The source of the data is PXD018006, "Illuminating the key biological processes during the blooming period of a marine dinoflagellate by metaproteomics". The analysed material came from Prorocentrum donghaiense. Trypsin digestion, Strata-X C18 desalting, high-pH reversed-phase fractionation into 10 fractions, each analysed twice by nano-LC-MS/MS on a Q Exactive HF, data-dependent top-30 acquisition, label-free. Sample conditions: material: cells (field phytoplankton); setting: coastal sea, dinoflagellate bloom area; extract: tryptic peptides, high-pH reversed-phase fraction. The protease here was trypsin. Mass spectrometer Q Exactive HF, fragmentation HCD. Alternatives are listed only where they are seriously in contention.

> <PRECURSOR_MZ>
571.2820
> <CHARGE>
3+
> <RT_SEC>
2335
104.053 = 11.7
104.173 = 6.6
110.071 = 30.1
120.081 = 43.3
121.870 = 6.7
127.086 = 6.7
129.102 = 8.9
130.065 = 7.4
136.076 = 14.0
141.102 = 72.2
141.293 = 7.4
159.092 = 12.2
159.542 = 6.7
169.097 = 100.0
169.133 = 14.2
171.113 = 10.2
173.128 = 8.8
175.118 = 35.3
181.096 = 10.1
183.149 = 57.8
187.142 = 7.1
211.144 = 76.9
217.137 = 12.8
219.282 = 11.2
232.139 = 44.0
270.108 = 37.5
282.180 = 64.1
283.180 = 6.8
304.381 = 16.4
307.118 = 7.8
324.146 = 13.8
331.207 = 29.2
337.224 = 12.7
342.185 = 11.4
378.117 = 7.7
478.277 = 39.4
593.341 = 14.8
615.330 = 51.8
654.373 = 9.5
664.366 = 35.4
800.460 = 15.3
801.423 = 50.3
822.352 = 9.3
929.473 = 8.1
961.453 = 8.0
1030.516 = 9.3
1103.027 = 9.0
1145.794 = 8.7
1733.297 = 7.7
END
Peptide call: APLMPGDTQWHFVGR
How sure: firm
PTMs: none
Theoretical neutral mass: 1710.8300 Da
Matched intensity: 72%
Bond coverage: 10 of 14
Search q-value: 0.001
Protein match: Alanine racemase N-terminal domain-containing protein (PCOR1329_LOCUS22148, A0ABN9RQ58)
Protein positions: 75-89
Observed mass: 1710.824 Da
Order not shown by the fragments: A1-P2, M4-D7
Fragment annotation:
175.118 y1
232.139 y2
331.207 y3
478.277 y4
615.330 y5
801.423 y6
929.473 y7
1030.516 y8
169.097 b2
282.180 b3
141.102 a2
183.149 internal PL-CO
211.144 internal PL
270.108 internal PGD
324.146 internal WH
342.185 internal PLM
104.053 M immonium
110.071 H immonium
120.081 F immonium
159.092 W immonium